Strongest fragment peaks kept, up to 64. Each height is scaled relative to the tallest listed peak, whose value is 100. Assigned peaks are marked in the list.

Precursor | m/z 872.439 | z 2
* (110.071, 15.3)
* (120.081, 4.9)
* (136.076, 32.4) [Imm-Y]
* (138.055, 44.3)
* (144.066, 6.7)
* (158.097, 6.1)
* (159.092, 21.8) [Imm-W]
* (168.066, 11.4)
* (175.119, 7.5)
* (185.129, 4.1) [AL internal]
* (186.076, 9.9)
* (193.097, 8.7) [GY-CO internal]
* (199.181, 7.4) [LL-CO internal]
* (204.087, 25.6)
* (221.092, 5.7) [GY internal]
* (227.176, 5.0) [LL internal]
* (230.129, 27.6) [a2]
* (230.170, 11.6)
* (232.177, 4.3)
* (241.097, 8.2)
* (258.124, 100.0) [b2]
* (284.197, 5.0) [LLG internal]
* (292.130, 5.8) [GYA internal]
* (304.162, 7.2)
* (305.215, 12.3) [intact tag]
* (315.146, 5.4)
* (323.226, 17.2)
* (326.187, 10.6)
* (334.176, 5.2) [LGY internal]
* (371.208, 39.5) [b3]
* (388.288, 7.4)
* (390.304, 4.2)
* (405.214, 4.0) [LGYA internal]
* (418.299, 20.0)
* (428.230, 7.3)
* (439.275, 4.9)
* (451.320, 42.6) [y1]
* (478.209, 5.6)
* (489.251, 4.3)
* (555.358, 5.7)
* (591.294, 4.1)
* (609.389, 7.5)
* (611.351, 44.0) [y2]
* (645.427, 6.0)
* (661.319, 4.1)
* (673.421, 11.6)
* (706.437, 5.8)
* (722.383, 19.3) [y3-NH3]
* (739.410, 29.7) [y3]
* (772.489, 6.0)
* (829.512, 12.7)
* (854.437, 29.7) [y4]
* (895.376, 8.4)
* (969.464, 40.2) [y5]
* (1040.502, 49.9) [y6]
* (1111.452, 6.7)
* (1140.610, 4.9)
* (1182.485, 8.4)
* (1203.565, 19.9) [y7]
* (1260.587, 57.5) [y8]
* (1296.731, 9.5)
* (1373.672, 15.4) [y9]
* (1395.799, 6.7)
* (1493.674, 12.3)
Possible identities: {"WALLGYADDQC[Carbamidomethyl]K[TMTpro]": "confident"}
Formula: C72[13C]7H119N17[15N]2O23S
Neutral mass: 1742.863 Da
Order not fixed by the main ion series: W1-A2

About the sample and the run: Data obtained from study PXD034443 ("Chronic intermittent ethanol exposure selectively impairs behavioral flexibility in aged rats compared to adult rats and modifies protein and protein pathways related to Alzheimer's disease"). The sample comes from Rattus norvegicus. Conditions of this sample: material: hippocampus; time: young adult (8 weeks old at start); tmt mix: ethanol gavage and water gavage rats; fraction: 2. Digestion: trypsin. Instrument: Q Exactive HF.